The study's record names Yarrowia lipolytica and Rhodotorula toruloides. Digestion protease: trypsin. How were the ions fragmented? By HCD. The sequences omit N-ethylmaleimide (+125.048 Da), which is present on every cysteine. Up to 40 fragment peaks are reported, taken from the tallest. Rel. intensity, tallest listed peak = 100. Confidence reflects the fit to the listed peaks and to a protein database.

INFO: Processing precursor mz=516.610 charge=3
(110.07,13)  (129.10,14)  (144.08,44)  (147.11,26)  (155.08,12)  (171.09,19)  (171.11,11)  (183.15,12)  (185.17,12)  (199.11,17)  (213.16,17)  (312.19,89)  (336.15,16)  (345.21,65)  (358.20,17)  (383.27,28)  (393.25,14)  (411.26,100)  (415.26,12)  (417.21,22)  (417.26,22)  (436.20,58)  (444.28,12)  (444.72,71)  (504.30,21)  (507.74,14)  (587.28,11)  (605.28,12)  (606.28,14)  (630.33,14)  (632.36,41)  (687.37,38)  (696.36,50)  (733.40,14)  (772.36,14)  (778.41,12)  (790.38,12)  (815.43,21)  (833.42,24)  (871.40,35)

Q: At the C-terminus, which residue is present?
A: K (lysine).

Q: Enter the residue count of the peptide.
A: 13 residues in total.

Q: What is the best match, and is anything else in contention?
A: RFLSQTQNEVPTK 99%

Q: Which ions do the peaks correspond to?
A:
y1-H2O: 129.10
b2-NH3^2: 144.08
y1: 147.11
y3: 345.21
b6-H2O^2: 358.20
b3: 417.26
y4: 444.28
b4: 504.30
b5: 632.36
y6: 687.37
y12^2: 696.36
b6: 733.40
y7: 815.43

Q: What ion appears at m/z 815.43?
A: m/z 815.43 represents y7, namely the last 7 residues (QNEVPTK), charge 1+.